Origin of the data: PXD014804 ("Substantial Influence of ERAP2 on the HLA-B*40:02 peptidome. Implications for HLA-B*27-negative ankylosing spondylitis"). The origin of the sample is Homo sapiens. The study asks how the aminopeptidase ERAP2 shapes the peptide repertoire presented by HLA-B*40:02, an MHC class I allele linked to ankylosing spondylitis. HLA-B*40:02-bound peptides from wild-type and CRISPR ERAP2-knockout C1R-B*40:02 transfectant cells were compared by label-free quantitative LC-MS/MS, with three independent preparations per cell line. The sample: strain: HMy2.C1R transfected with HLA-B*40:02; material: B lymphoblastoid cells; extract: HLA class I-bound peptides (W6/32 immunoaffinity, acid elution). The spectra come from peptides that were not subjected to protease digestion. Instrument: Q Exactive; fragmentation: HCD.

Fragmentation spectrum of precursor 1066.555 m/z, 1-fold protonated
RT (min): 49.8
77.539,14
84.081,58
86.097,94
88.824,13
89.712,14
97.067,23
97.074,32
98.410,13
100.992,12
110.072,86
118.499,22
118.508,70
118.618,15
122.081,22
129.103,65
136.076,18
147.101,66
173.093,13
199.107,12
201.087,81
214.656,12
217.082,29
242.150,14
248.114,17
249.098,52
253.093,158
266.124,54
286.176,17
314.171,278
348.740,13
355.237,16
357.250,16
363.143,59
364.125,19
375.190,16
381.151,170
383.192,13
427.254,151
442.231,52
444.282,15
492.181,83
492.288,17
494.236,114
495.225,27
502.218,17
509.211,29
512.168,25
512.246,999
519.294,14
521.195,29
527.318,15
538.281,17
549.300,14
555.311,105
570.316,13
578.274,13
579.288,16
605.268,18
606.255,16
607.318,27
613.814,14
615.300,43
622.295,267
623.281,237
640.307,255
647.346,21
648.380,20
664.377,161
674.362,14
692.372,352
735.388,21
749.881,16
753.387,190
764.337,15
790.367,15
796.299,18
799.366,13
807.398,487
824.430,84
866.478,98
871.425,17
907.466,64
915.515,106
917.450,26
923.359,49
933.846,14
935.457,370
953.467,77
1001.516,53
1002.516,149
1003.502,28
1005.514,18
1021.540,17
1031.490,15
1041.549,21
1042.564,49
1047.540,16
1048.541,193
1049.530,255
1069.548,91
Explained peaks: 512.246 y4, 807.398 b7, 935.457 b8, 692.372 b6, 314.171 b3, 622.295 y5-H2O, 1049.530 precursor-NH3, 640.307 y5, 623.281 y5-NH3, 1048.541 precursor-H2O, 753.387 y6, 381.151 int(QHD), 664.377 a6, 253.093 int(HD), 427.254 b4, 494.236 y4-H2O, 555.311 b5, 866.478 y7, 86.097 immonium L/I, 110.072 immonium H, 201.087 b2, 907.466 a8, 266.124 int(QH), 509.211 int(QHDQ), 495.225 y4-NH3, 917.450 b8-H2O, 538.281 b5-NH3, 286.176 a3, 375.190 y3, 790.367 b7-NH3, 527.318 a5, 242.150 y2-H2O, 674.362 b6-H2O, 173.093 a2
ID: AEIIQHDQL
Confidence: confident
Next best: nothing close
Chemical formula: C46H75N13O16; Calculated mass: 1065.5455 Da; Protein: V-type proton ATPase 116 kDa subunit a 1 (ATP6V0A1, Q93050); Position in protein: 687-695; Precursor neutral mass: 1065.548 Da; Order taken from the database: A1-E2